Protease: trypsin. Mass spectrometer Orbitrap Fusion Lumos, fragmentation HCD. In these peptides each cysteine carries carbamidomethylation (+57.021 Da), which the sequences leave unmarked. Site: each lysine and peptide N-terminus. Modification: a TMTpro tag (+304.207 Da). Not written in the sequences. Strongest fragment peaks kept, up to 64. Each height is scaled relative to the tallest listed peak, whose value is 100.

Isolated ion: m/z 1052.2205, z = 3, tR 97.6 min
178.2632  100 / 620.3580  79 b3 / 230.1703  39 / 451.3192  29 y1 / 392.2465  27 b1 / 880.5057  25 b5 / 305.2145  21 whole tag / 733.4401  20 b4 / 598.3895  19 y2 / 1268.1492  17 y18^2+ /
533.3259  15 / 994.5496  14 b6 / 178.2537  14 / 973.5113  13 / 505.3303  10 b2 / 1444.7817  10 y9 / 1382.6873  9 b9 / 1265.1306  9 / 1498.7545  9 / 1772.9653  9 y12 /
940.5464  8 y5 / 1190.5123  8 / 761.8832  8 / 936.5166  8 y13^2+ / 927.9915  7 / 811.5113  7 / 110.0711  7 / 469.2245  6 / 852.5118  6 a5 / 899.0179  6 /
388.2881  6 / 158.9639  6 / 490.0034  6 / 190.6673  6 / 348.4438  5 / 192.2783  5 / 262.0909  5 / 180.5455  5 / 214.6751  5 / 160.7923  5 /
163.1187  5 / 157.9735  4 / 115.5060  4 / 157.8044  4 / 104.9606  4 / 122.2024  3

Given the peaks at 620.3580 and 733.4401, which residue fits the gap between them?
Difference 113.0821, in line with leucine or isoleucine (L/I) (residue mass 113.0841).

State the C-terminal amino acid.
Lysine (K).

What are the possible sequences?
SLDLFNCEVTNLNAYRENVFK
Certainty: 0.99